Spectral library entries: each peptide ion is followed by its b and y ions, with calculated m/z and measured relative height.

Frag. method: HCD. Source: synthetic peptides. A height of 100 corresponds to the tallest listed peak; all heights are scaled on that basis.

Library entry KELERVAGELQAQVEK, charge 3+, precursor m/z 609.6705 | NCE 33
mz 147.113 | intensity 33 | label y(1)
mz 258.145 | intensity 35 | label b(2)
mz 276.155 | intensity 29 | label y(2)
mz 328.690 | intensity 3 | label b(5)^2+
mz 371.229 | intensity 2 | label b(3)
mz 375.224 | intensity 19 | label y(3)
mz 378.224 | intensity 1 | label b(6)^2+
mz 408.235 | intensity 2 | label y(7)^2+
mz 413.743 | intensity 4 | label b(7)^2+
mz 442.253 | intensity 4 | label b(8)^2+
mz 500.271 | intensity 1 | label b(4)
mz 503.282 | intensity 8 | label y(4)
mz 506.775 | intensity 14 | label b(9)^2+
mz 563.317 | intensity 21 | label b(10)^2+
mz 574.320 | intensity 21 | label y(5)
mz 627.346 | intensity 27 | label b(11)^2+
mz 656.373 | intensity 2 | label b(5)
mz 662.865 | intensity 23 | label b(12)^2+
mz 664.370 | intensity 7 | label y(12)^2+
mz 702.378 | intensity 17 | label y(6)
mz 726.894 | intensity 25 | label b(13)^2+
mz 728.891 | intensity 14 | label y(13)^2+
mz 776.428 | intensity 8 | label b(14)^2+
mz 785.433 | intensity 74 | label y(14)^2+
mz 815.462 | intensity 11 | label y(7)
mz 826.478 | intensity 4 | label b(7)
mz 840.949 | intensity 12 | label b(15)^2+
mz 849.955 | intensity 100 | label y(15)^2+
mz 883.500 | intensity 2 | label b(8)
mz 1001.526 | intensity 6 | label y(9)
mz 1012.542 | intensity 10 | label b(9)
mz 1072.563 | intensity 3 | label y(10)
mz 1125.626 | intensity 9 | label b(10)
mz 1171.632 | intensity 2 | label y(11)
mz 1253.685 | intensity 1 | label b(11)
mz 1324.722 | intensity 9 | label b(12)

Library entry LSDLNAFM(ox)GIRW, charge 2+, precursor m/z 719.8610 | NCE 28
mz 201.123 | intensity 36 | label b(2)
mz 205.097 | intensity 6 | label y(1)
mz 316.150 | intensity 100 | label b(3)
mz 361.198 | intensity 54 | label y(2)
mz 429.234 | intensity 14 | label b(4)
mz 474.282 | intensity 5 | label y(3)
mz 505.747 | intensity 5 | label y(8)^2+
mz 531.304 | intensity 41 | label y(4)
mz 543.277 | intensity 9 | label b(5)
mz 562.289 | intensity 5 | label y(9)^2+
mz 614.314 | intensity 15 | label b(6)
mz 617.816 | intensity 6 | label b(11)^2+
mz 619.803 | intensity 1 | label y(10)^2+
mz 663.319 | intensity 3 | label y(11)^2+
mz 678.339 | intensity 33 | label y(5)
mz 825.408 | intensity 62 | label y(6)
mz 896.445 | intensity 48 | label y(7)
mz 908.418 | intensity 1 | label b(8)
mz 965.440 | intensity 2 | label b(9)
mz 1010.488 | intensity 60 | label y(8)
mz 1078.524 | intensity 2 | label b(10)
mz 1123.572 | intensity 12 | label y(9)
mz 1234.625 | intensity 2 | label b(11)
mz 1238.599 | intensity 18 | label y(10)
mz 1325.631 | intensity 12 | label y(11)

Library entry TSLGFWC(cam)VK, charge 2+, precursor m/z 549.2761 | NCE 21
mz 147.113 | intensity 11 | label y(1)
mz 189.087 | intensity 44 | label b(2)
mz 246.181 | intensity 3 | label y(2)
mz 302.171 | intensity 7 | label b(3)
mz 359.193 | intensity 10 | label b(4)
mz 370.183 | intensity 3 | label y(5)^2+
mz 406.212 | intensity 8 | label y(3)
mz 455.236 | intensity 65 | label y(7)^2+
mz 498.752 | intensity 8 | label y(8)^2+
mz 506.261 | intensity 6 | label b(5)
mz 592.291 | intensity 30 | label y(4)
mz 692.340 | intensity 2 | label b(6)
mz 739.360 | intensity 23 | label y(5)
mz 796.381 | intensity 100 | label y(6)
mz 909.465 | intensity 63 | label y(7)
mz 951.439 | intensity 4 | label b(8)
mz 996.497 | intensity 7 | label y(8)